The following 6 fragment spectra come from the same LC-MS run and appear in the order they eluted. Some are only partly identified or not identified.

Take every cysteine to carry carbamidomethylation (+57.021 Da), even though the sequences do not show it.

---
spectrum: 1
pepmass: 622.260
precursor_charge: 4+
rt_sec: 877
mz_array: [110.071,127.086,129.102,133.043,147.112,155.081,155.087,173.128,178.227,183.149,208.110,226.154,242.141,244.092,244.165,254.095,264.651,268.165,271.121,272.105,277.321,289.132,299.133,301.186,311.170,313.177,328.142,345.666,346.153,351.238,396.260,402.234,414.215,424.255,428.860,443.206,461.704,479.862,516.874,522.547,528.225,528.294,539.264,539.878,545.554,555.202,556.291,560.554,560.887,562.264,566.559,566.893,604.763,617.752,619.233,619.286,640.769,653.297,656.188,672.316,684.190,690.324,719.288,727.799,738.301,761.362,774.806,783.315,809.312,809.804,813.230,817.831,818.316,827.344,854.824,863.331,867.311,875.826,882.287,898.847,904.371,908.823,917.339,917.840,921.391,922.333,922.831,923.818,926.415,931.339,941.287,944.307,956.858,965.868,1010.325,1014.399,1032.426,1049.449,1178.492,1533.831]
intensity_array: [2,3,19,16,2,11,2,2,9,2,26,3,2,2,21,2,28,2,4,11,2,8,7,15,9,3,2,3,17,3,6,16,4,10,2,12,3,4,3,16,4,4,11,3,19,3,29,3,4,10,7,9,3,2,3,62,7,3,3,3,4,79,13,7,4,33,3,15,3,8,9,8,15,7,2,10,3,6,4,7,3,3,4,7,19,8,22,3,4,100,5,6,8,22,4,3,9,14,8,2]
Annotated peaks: imm H = 110.07 | int. GP-CO = 127.09 | y1-H2O = 129.10 | a1 = 133.04 | y1 = 147.11 | int. GP = 155.08 | y2-H2O = 226.15 | y2 = 244.17 | int. GPL = 268.17 | b2-H2O = 271.12 | b2-NH3 = 272.11 | b2 = 289.13 | y3 = 301.19 | b3-H2O = 328.14 | y7++ = 345.67 | b3 = 346.15 | int. KGPL = 396.26 | y4 = 402.23 | b4 = 443.21 | b12+++ = 479.86 | b13+++ = 522.55 | a5 = 528.29 | b5-NH3 = 539.26 | int. CHEQ = 555.20 | b5 = 556.29 | y5 = 562.26 | parent-H2O++++ = 617.75 | y6 = 619.29 | y7-H2O = 672.32 | y7 = 690.32 | b12++ = 719.29 | y13++ = 738.30 | y8 = 761.36 | b13-NH3++ = 774.81 | b13++ = 783.32 | y14-NH3++ = 809.80 | y14++ = 818.32 | b14-NH3++ = 854.82 | b14++ = 863.33 | y15-NH3++ = 867.31 | y15++ = 875.83 | b15++ = 898.85 | y9-NH3 = 904.37 | y16-NH3++ = 908.82 | y16++ = 917.34 | y16++ 13C = 917.84 | y9 = 921.39 | y17-H2O++ = 956.86 | y17++ = 965.87 | y10-NH3 = 1032.43 | y10 = 1049.45 | y11 = 1178.49
Possible sequences:
#1 CKGPLPT[Dehydrated]DCCHEQCAAGCTGPK (80%)
#2 CKGPLPTD[Dehydrated]CCHEQCAAGCTGPK (10%)
Same sequence; the site is what is uncertain.
Neutral mass: 2485.011 Da

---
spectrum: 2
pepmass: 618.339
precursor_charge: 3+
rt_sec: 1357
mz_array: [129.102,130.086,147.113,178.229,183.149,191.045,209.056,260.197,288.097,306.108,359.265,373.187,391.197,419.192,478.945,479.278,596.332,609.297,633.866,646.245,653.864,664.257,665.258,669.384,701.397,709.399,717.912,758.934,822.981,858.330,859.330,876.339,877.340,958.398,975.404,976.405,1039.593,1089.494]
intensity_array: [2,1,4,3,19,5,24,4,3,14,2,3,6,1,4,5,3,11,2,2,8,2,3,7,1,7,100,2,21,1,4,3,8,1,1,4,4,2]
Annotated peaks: y1-H2O = 129.10 | y1-NH3 = 130.09 | y1 = 147.11 | b2-H2O = 191.05 | b2 = 209.06 | b3-H2O = 288.10 | b3 = 306.11 | a4 = 391.20 | b4 = 419.19 | y12++ = 633.87 | y13++ = 669.38 | y14-NH3++ = 709.40 | y14++ = 717.91 | y16++ = 822.98 | y10 = 1039.59
Possible sequences:
#1 EGPLPAARPAGATLERPK plus a sodium ion in place of a proton (+21.982 Da), site not determined (40%)
Neutral mass: 1851.995 Da

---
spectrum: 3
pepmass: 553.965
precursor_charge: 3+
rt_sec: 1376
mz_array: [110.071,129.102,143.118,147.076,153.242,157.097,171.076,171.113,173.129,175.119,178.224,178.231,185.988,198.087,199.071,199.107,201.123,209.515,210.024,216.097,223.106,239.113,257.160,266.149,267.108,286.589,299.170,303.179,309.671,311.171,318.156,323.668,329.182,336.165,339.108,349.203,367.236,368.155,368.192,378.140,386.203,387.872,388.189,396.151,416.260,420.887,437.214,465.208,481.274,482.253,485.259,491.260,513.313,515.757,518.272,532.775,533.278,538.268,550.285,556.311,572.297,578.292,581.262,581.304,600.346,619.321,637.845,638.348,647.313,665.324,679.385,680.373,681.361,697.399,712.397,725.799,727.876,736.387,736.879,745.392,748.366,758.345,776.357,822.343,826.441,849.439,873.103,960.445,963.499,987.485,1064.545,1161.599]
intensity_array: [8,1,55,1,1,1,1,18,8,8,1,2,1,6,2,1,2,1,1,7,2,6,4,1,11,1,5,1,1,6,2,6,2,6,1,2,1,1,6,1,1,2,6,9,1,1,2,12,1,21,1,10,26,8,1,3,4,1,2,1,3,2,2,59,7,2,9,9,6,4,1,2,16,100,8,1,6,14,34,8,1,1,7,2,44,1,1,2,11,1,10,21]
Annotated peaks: nothing assigned
Possible sequences: unassigned
Neutral mass: 1658.873 Da

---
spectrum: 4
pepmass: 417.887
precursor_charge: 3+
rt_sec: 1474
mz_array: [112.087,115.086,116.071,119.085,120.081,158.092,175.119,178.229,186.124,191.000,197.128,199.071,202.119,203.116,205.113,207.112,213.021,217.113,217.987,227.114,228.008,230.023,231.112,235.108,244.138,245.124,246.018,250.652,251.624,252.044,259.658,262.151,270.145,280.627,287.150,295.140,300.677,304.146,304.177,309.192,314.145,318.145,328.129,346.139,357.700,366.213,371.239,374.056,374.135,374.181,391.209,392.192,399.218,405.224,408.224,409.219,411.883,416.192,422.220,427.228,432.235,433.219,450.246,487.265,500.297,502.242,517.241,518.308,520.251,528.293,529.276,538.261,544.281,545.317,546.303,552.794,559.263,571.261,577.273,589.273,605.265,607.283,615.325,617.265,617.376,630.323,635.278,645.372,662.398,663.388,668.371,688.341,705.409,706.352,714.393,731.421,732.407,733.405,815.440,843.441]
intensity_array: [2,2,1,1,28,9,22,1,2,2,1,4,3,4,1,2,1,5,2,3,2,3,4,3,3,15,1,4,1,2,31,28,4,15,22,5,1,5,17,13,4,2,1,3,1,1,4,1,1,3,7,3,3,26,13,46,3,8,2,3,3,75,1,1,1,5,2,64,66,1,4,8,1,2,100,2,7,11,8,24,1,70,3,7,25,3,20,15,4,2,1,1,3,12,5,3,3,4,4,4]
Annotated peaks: imm R-NH3 = 112.09 | imm F = 120.08 | y1-NH3 = 158.09 | y1 = 175.12 | int. S[Dehydrated]E = 199.07 | y3++ = 205.11 | int. FS-CO = 207.11 | b3++ = 217.11 | int. FS = 235.11 | y2-H2O = 244.14 | y2-NH3 = 245.12 | y2 = 262.15 | b2-NH3 = 287.15 | y5-H2O++ = 295.14 | y5++ = 304.15 | b2 = 304.18 | int. S[Dehydrated]EF-H2O = 328.13 | int. S[Dehydrated]EF = 346.14 | b6++ = 357.70 | y3-H2O = 391.21 | y3-NH3 = 392.19 | a3 = 405.22 | y3 = 409.22 | parent-H2O+++ = 411.88 | b3-NH3 = 416.19 | b7++ = 422.22 | b3 = 433.22 | a4 = 518.31 | y4-H2O = 520.25 | b4-H2O = 528.29 | b4-NH3 = 529.28 | y4 = 538.26 | y9-NH3++ = 544.28 | b4 = 546.30 | y9++ = 552.79 | y5-H2O = 589.27 | y5 = 607.28 | a5 = 617.38 | b5 = 645.37 | y6-H2O = 688.34 | y6 = 706.35 | b6 = 714.39 | a7 = 815.44 | b7 = 843.44
Possible sequences:
#1 FRELVS[Dehydrated]EFSR (50%)
#2 FRELVSE[Dehydrated]FSR (40%)
Same sequence; the site is what is uncertain.
Neutral mass: 1250.639 Da

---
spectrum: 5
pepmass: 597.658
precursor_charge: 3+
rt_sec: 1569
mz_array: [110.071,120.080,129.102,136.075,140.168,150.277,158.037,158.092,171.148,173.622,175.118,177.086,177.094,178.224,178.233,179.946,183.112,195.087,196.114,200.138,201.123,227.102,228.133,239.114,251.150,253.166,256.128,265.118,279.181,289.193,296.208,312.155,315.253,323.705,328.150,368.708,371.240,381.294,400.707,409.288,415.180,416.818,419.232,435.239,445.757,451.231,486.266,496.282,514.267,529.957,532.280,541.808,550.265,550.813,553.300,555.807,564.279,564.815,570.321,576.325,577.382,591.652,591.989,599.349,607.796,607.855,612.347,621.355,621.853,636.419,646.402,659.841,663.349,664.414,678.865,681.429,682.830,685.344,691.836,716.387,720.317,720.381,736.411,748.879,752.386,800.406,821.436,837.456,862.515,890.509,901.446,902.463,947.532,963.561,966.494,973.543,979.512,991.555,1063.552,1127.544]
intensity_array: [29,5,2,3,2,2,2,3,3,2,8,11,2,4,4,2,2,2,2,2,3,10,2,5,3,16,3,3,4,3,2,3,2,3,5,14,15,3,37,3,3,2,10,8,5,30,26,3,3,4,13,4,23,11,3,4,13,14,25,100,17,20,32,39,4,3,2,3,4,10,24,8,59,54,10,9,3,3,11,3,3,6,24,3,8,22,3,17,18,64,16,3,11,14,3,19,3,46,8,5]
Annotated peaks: imm H = 110.07 | y1-NH3 = 158.09 | y1 = 175.12 | int. PE = 227.10 | int. TH = 239.11 | int. HL = 251.15 | int. PAS = 256.13 | b2-NH3 = 279.18 | b5++ = 289.19 | b2 = 296.21 | b6-H2O++ = 323.71 | int. PET = 328.15 | y6-CH4SO++ = 368.71 | y3-CH4SO = 371.24 | a3 = 381.29 | y6++ = 400.71 | b3 = 409.29 | int. SPET = 415.18 | y7-CH4SO++ = 419.23 | y3 = 435.24 | b8++ = 445.76 | y7++ = 451.23 | y4-CH4SO = 486.27 | b9++ = 496.28 | y9-CH4SO++ = 532.28 | y4 = 550.27 | b10-H2O++ = 555.81 | y9++ = 564.28 | b10++ = 564.82 | parent-CH4SO+++ = 576.33 | b5 = 577.38 | parent-H2O+++ = 591.65 | parent-H2O+++ 13C = 591.99 | y5-CH4SO = 599.35 | y10++ = 607.80 | b11-H2O++ = 612.35 | b11++ = 621.36 | b11++ 13C = 621.85 | a6 = 636.42 | b6-H2O = 646.40 | y12-CH4SO++ = 659.84 | y5 = 663.35 | b6 = 664.41 | b12++ = 678.87 | y12-H2O++ = 682.83 | y12++ = 691.84 | y6-CH4SO = 736.41 | b13++ = 752.39 | y6 = 800.41 | y7-CH4SO = 837.46 | a8 = 862.52 | b8 = 890.51 | y7 = 901.45 | a9 = 963.56 | y8-CH4SO = 966.49 | b9-H2O = 973.54 | b9 = 991.56 | y9-CH4SO = 1063.55 | y9 = 1127.54
Possible sequences:
#1 [Delta:H(2)C(2)]-LRLPASPETHLDM[Oxidation]LR (80%)
Neutral mass: 1789.952 Da

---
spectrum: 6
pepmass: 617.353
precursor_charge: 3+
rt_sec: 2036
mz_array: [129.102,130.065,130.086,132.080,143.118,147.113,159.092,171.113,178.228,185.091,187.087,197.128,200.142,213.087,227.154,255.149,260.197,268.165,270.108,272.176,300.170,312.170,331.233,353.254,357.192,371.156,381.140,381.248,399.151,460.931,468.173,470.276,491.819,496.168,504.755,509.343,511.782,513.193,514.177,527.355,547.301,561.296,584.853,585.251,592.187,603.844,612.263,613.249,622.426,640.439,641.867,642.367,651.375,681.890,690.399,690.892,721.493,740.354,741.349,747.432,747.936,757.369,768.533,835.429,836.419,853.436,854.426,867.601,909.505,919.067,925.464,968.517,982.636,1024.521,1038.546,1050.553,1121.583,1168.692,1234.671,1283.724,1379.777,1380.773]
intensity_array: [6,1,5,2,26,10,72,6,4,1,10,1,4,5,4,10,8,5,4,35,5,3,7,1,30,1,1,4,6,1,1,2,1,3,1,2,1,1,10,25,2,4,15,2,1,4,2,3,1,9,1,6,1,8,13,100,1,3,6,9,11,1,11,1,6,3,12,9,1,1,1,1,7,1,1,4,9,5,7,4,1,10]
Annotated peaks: y1-H2O = 129.10 | y1-NH3 = 130.09 | a2 = 143.12 | y1 = 147.11 | imm W = 159.09 | b2 = 171.11 | int. PD-CO = 185.09 | int. PV = 197.13 | int. PD = 213.09 | y2 = 260.20 | int. PVA = 268.17 | int. PDG = 270.11 | int. IW-CO = 272.18 | int. IW = 300.17 | y3 = 331.23 | b3 = 357.19 | int. IPVA = 381.25 | int. PDGE = 399.15 | b4 = 470.28 | y9++ = 491.82 | int. PDGEN[Deamidated] = 514.18 | y5 = 527.36 | y11++ = 584.85 | int. PDGEN[Deamidated]V = 613.25 | y6 = 640.44 | y12++ = 642.37 | y13-H2O++ = 681.89 | y13++ = 690.89 | y14++ = 747.43 | y14++ 13C = 747.94 | y7 = 768.53 | y8 = 867.60 | y9 = 982.64 | y11 = 1168.69 | y12 = 1283.72 | y13 = 1380.77
Possible sequences:
#1 GIWIPDGEN[Deamidated]VKIPVAIK (99%)
Intensity explained: 77% | Neutral mass: 1849.037 Da

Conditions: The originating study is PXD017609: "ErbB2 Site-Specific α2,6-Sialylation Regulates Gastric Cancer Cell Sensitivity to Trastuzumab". The sample comes from Homo sapiens. Conditions of this sample: material: ErbB2 immunoprecipitate, gel band. Cleavage enzyme: trypsin. Instrument: Orbitrap Fusion; fragmentation: HCD.